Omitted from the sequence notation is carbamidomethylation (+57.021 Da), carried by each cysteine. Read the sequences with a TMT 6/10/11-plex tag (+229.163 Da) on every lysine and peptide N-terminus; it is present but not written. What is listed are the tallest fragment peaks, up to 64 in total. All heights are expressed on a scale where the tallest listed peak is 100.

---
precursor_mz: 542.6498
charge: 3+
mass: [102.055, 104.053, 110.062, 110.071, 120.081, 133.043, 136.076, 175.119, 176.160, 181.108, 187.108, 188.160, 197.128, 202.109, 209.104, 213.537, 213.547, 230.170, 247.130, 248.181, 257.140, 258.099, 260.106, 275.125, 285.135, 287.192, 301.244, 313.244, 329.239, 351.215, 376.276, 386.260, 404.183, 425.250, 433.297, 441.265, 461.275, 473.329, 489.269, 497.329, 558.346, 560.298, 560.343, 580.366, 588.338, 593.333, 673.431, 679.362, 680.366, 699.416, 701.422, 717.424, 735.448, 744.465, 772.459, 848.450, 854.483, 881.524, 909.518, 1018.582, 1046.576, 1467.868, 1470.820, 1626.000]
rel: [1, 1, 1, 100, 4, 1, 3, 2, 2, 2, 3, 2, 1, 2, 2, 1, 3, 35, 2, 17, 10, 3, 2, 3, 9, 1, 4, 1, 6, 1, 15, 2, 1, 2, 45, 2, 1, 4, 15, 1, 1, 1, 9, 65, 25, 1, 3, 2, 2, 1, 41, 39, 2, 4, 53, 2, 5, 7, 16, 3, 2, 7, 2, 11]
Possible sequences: {"VCVLAHHFGK": "near certain"}
Chemical formula: C69[13C]8H122N18[15N]2O16S
Calculated mass: 1624.9277 Da
Mass error: -0.1 ppm
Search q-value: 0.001
Measured neutral mass: 1624.928 Da
Specificity: one end was not made by the enzyme
Order not shown by the fragments: none
What each peak is: 110.071 -> imm H, 120.081 -> imm F, 133.043 -> imm C(cam), 181.108 -> int AH-CO, 209.104 -> int AH, 230.170 -> whole tag, 247.130 -> int HH-CO, 257.140 -> int HF-CO, 260.106 -> int CV, 275.125 -> int HH, 285.135 -> int HF, 301.244 -> a1, 329.239 -> b1, 376.276 -> y1, 433.297 -> y2, 461.275 -> a2, 489.269 -> b2, 560.343 -> a3, 580.366 -> y3, 588.338 -> b3, 673.431 -> a4, 699.416 -> y4-H2O, 701.422 -> b4, 717.424 -> y4, 744.465 -> a5, 772.459 -> b5, 854.483 -> y5, 881.524 -> a6, 909.518 -> b6, 1018.582 -> a7, 1046.576 -> b7

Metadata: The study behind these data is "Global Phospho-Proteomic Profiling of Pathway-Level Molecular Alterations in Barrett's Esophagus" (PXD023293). The sample derives from Homo sapiens. Sample conditions: material: esophageal biopsy; multiplexed: Barrett's esophagus, paired adjacent normal and non-Barrett's control biopsies. Proteolysis: trypsin. Measurements were performed with Q Exactive HF-X as the instrument. Multiply charged fragments may be listed at their singly charged m/z, since the data were charge-deconvoluted.